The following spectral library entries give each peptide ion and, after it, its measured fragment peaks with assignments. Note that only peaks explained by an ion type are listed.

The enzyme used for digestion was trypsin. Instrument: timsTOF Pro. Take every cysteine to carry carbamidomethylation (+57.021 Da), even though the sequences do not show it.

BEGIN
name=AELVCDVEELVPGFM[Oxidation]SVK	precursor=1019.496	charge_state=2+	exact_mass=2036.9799
mz        I         ion
286.173   2         a3
413.239   7         b4
474.198   1         internal-VCDV
480.250   4         y4
545.270   3         a5
573.269   3         b5
620.337   1         y6-CH4SO
627.317   3         y5
635.288   2         internal-PGFM[Oxidation]SV
684.334   2         y6
688.298   12        b6
717.388   9         y7-CH4SO
769.366   2         b7-H2O
781.389   100       y7
787.369   16        b7
804.366   1         y14-H2O^2+
880.454   26        y8
916.410   3         b8
919.455   2         y16^2+
993.540   2         y9
1045.446  11        b9
1122.590  2         y10
1158.541  7         b10
1159.536  8         b10 isotope
1229.610  1         a11
1239.602  2         b11-H2O
1251.625  8         y11
1257.602  18        b11
2037.978  71        p
END
Estimated probability: 99%

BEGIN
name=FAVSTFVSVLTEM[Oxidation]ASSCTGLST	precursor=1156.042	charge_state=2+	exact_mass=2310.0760
mz        I         ion
219.109   6         b2
359.189   14        y4-H2O
377.202   8         y4
478.255   19        y5
635.317   54        b6-H2O
638.279   22        y6
653.326   47        b6
725.316   30        y7
734.385   42        b7-H2O
752.398   100       b7
812.347   58        y8
821.415   30        b8-H2O
839.426   25        b8
920.485   86        b9-H2O
938.496   41        b9
1030.417  55        y10
1033.576  15        b10-H2O
1134.612  6         b11-H2O
1141.455  7         y11-H2O
1152.629  9         b11
1159.479  20        y11
1260.498  27        y12
1263.653  8         b12-H2O
1373.595  29        y13
1472.651  7         y14
1559.690  8         y15
1973.887  29        b19-H2O
2076.982  14        a20
2104.973  48        b20
2311.093  45        p
END
Estimated probability: 99%

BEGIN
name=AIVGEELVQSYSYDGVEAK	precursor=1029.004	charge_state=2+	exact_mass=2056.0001
mz        I         ion
415.181   14        internal-VGEE
599.306   32        b6
694.368   3         b7-H2O
712.385   100       b7
781.372   17        y7
811.455   50        b8
868.405   15        y8
887.412   8         y16^2+
936.942   7         y17^2+
939.516   6         b9
1008.536  6         b10-H2O
1026.545  6         b10
1118.508  28        y10
1345.618  3         y12
2057.000  79        p
END
Estimated probability: 99%

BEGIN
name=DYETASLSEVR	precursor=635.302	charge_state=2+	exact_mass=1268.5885
mz        I         ion
251.101   29        a2
274.187   3         y2
279.094   5         b2
408.138   12        b3
473.233   6         y4-NH3
490.259   31        y4
491.179   8         b4-H2O
509.185   6         b4
562.213   3         b5-H2O
603.341   25        y5
667.261   8         b6
672.362   5         y6-H2O
690.375   68        y6
743.401   5         y7-H2O
761.414   92        y7
844.446   13        y8-H2O
862.463   100       y8
973.510   4         y9-H2O
974.495   5         y9-NH3
991.506   61        y9
END
Estimated probability: 99%